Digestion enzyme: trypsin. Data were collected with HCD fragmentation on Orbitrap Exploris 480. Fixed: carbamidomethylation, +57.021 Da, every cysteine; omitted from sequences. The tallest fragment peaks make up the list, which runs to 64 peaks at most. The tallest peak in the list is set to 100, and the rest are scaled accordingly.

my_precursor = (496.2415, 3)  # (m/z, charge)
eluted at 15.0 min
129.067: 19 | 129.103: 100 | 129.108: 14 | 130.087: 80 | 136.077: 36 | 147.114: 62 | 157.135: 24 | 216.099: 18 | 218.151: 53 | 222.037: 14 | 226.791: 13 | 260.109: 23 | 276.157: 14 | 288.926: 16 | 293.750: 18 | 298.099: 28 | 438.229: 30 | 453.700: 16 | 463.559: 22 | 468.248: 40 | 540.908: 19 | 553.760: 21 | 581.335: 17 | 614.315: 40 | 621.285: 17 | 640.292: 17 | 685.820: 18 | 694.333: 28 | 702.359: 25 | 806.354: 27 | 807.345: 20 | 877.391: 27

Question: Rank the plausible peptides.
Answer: VCHKDHEISYAK (prob. 0.99)

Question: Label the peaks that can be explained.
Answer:
* 129.103 = y(1)-H2O
* 130.087 = y(1)-NH3
* 136.077 = imm. Y
* 147.114 = y(1)
* 218.151 = y(2)
* 260.109 = b(2)
* 298.099 = internal-CH
* 453.700 = b(7)++
* 468.248 = y(4)
* 553.760 = b(9)++
* 581.335 = y(5)
* 614.315 = y(10)++
* 640.292 = b(5)
* 685.820 = y(11)-NH3++
* 694.333 = y(11)++

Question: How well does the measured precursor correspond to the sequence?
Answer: theoretical_mz=496.2418; error=-0.5 ppm.

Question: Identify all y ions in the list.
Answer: y1, y2, y4, y5, y10 and y11.

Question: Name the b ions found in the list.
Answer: b2, b5, b7 and b9.